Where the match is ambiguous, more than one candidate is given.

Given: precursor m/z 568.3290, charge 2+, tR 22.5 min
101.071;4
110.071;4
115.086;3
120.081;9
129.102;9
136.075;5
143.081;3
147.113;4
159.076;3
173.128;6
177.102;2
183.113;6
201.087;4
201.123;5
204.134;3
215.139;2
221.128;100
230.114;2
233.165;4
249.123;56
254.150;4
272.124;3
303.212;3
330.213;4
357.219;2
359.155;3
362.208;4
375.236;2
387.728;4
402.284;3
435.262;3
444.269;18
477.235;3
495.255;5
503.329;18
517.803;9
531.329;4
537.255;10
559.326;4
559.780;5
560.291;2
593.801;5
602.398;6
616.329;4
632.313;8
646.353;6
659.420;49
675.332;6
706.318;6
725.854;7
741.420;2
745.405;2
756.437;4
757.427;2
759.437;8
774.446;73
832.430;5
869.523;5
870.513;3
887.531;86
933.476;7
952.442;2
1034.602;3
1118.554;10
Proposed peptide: TFLDGVTVRK, almost certain, 99%
Formula: C51H86N14O15
Matched intensity: 73%
Bond coverage: 9 of 9
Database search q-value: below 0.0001
Protein match: Leucine--tRNA ligase (leuS, B2UM29)
Observed mass: 1134.643 Da
Residues the ladder does not order: none
Peak labels:
147.113	y1 +K
303.212	y2 +R
402.284	y3 +V
503.329	y4 +T
602.398	y5 +V
659.420	y6 +G
330.213	y6(2+)
774.446	y7 +D
387.728	y7(2+)
887.531	y8 +L
444.269	y8(2+)
1034.602	y9 +F
517.803	y9(2+)
249.123	b2 +TF
362.208	b3 +L
477.235	b4 +D
129.102	y1-H2O
756.437	y7-H2O
869.523	y8-H2O
435.262	y8-H2O(2+)
221.128	a2
559.326	p-H2O(2+)
272.124	int(DGV)
120.081	immonium F
Further peaks fit a co-eluting peptide: LSAAELGQTSIHYQGK, 3+, precursor 568.30. Ions: b2 201.123, y2 204.134, y4 495.255, y5 632.313, y7 832.430, y8 933.476, y10 1118.554

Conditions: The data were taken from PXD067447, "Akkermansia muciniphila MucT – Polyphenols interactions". Species: Akkermansia muciniphila ATCC BAA-835. Peptides were generated by digestion with trypsin. These are HCD spectra acquired on Orbitrap Exploris 480.